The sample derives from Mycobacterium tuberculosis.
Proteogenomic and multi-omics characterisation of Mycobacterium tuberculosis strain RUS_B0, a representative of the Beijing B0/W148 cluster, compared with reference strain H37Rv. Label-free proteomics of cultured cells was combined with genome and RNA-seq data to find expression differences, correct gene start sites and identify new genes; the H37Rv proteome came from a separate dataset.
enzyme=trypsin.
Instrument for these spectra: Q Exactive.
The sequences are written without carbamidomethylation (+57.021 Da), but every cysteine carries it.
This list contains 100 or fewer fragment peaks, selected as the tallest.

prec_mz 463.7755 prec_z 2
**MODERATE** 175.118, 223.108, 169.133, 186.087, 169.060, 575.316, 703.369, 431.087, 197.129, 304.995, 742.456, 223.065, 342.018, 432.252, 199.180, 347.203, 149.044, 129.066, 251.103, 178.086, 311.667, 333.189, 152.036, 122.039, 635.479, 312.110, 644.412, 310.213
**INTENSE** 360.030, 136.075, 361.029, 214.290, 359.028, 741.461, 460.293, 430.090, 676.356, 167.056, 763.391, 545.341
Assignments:
  741.461 y7
  545.341 y5
  175.118 y1
  186.087 b2
  169.060 b2-NH3
  432.252 y4
  333.189 y3
  644.412 y6
Matches: {"GQPVLVGTR": "99%"}
Modified residues: none; Molecular formula: C40H71N13O12; Calculated monoisotopic mass: 925.5345 Da; Precursor mass error: +2.1 ppm; Matched intensity: 16%; Cleavages seen: 6 of 8; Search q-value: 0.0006; Precursor neutral mass: 925.536 Da; Order not shown by the fragments: G1-Q2, G7-T8